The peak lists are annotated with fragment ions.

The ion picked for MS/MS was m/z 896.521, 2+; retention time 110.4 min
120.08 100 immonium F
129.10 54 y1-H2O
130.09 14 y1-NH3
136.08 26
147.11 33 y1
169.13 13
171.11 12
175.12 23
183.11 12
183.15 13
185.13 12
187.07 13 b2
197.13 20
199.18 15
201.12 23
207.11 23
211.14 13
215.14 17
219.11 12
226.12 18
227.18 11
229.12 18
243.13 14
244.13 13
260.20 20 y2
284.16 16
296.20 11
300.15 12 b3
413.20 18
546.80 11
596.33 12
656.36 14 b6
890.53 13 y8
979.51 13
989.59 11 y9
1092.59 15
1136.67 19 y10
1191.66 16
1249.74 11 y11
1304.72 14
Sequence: N(deam)AIDKLFVLFGAEILK - high
Mods: deamidation on N1
Chemical formula: C86H138N18O23
Calculated monoisotopic mass: 1791.0182 Da
Explained intensity: 42%
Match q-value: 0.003
Protein match: Transaldolase (TALDO1, P37837)
Protein positions: 82-97
Neutral mass: 1791.027 Da
Order not shown by the fragments: N1-A2, D4-K5, L9-I14

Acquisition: The sample was sourced from Homo sapiens. Conditions of this sample: strain: HEK293T; material: cells; genotype: USP13 overexpression; medium: DMEM with 10% fetal bovine serum; time: 48 h after transfection. Digestion of the proteins employed trypsin. Fragment spectra were generated by HCD and measured on Q Exactive.